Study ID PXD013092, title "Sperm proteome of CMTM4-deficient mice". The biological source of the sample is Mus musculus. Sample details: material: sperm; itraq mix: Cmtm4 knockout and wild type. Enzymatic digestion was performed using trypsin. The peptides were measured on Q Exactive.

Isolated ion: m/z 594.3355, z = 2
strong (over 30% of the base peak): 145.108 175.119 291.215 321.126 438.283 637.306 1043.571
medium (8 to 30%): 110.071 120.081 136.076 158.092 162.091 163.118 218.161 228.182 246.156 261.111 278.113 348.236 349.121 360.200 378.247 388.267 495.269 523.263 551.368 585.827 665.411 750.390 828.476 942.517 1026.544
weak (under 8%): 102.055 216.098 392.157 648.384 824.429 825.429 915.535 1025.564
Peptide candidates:
* [iTRAQ4plex]-TNYNLFK[iTRAQ4plex] (prob. 0.99)
Modifications: an iTRAQ 4-plex tag on the N-terminus and an iTRAQ 4-plex tag on K7
Formula: C50[13C]6H86N12[15N]2O14
Precursor error: -2.1 ppm
Intensity explained: 62%
Backbone bonds with an ion: 6 of 6
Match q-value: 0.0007
From protein: Serine (or cysteine) peptidase inhibitor, clade A (alpha-1 antiproteinase, antitrypsin), member 16 (Serpina16, D3Z660)
Precursor neutral mass: 1186.656 Da
Peak identities: 120.081 immonium F; 136.076 immonium Y; 145.108 whole tag; 218.161 a1; 246.156 b1; 278.113 int NY; 291.215 y1; 360.200 b2; 392.157 int NYN; 438.283 y2; 495.269 a3; 523.263 b3; 551.368 y3; 585.827 prec-NH3 2+; 637.306 b4; 648.384 y4-NH3; 665.411 y4; 750.390 b5; 828.476 y5; 942.517 y6